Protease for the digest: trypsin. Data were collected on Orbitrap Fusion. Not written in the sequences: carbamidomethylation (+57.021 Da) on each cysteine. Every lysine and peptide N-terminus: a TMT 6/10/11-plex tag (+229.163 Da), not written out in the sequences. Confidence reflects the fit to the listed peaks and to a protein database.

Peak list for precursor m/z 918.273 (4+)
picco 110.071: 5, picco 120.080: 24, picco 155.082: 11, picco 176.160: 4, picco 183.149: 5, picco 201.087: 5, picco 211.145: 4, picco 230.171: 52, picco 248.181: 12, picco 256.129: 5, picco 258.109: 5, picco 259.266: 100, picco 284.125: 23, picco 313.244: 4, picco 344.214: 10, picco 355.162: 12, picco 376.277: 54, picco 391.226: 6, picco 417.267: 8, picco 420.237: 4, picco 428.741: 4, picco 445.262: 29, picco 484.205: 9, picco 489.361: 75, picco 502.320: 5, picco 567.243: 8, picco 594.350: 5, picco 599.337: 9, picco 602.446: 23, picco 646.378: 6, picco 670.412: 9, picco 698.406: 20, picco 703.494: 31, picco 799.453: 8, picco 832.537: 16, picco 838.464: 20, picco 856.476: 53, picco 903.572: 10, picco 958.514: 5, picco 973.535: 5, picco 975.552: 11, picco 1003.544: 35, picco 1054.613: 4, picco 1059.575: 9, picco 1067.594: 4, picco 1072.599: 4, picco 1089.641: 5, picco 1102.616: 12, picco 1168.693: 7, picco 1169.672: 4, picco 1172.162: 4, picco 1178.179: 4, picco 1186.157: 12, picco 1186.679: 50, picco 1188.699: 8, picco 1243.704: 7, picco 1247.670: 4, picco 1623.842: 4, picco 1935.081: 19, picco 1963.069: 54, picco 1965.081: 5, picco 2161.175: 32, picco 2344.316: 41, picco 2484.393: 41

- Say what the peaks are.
  imm(F) at 120.080 | int(PG) at 155.082 | int(PL-CO) at 183.149 | int(EA) at 201.087 | int(PL) at 211.145 | cleaved tag at 230.171 | int(TPG) at 256.129 | int(GEA) at 258.109 | int(PGE) at 284.125 | b1 at 344.214 | int(PGEA) at 355.162 | y1 at 376.277 | a2 at 417.267 | b2 at 445.262 | int(PGEAE) at 484.205 | y2 at 489.361 | int(GSK) at 502.320 | b4 at 599.337 | y3 at 602.446 | a5 at 670.412 | b5 at 698.406 | y4 at 703.494 | b6 at 799.453 | y5 at 832.537 | b7-H2O at 838.464 | b7 at 856.476 | y6 at 903.572 | b17-NH3(2+) at 973.535 | a8 at 975.552 | b8 at 1003.544 | y8 at 1089.641 | b9 at 1102.616 | y9-NH3 at 1169.672 | b21(2+) at 1186.157 | a17 at 1935.081 | b17 at 1963.069 | b19 at 2161.175 | b22 at 2484.393

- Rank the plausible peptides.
  NTPGVTGFVGSAGSGSKPTPLLPGEAETILK
How sure: confident, 99%

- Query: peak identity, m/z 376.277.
  m/z 376.277 = y1; the last residue (K), charge 1+.

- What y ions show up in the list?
  y1, y2, y3, y4, y5, y6 and y8.

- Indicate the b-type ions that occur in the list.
  b1, b2, b4, b5, b6, b7, b8, b9, b17, b19, b21 and b22.

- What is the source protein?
  Transcription termination/antitermination protein NusG (nusG, Q06795), residues 81 to 111.